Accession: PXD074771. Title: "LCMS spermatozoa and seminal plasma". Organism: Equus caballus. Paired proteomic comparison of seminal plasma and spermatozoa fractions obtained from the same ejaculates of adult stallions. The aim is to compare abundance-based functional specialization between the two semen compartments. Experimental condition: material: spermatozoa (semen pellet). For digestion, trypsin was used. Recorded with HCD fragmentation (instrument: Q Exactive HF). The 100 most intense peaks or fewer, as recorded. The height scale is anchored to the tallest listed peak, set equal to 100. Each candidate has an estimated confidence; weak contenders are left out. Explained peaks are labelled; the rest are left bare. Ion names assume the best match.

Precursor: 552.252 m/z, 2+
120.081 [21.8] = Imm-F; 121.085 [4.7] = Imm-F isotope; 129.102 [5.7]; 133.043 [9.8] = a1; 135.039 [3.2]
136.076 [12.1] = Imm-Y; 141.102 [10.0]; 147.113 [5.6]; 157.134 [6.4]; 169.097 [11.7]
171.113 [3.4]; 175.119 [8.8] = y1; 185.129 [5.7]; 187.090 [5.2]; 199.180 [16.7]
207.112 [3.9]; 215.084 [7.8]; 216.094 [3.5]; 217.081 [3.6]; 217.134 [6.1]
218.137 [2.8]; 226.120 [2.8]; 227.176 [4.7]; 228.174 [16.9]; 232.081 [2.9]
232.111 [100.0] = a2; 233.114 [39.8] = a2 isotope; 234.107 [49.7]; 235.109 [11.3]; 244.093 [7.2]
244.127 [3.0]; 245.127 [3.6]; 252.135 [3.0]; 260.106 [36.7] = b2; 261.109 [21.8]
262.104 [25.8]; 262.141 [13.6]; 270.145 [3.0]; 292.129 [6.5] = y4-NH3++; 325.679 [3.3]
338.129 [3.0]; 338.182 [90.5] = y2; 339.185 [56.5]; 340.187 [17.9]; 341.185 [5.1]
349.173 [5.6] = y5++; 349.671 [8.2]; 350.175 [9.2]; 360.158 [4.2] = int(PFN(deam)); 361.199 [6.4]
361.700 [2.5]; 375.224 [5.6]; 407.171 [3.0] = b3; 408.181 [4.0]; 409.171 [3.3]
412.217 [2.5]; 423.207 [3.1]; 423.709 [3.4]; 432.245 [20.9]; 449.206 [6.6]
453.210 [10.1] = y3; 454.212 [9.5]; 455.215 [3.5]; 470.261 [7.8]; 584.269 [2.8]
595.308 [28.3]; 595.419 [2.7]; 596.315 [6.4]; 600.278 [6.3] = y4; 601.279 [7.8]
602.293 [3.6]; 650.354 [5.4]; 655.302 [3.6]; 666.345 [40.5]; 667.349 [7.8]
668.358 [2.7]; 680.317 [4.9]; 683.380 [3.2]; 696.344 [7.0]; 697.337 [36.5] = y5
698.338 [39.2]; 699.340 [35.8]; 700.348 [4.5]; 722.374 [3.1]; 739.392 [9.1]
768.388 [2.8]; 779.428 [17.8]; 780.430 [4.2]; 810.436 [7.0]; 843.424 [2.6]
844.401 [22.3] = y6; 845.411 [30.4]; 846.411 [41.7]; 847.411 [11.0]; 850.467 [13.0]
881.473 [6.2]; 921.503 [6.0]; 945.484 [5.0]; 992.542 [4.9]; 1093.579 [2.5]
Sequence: C(cam)VFPFN(deam)YR
ID confidence: 0.99
PTMs: carbamidomethylation on C1 and deamidation on N6 | Elemental formula: C52H70N12O13S | Matched intensity: 34% | Backbone bonds with an ion: 6 of 7 | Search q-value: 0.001 | Observed mass: 1102.489 Da | Order not fixed by the main ion series: C1-V2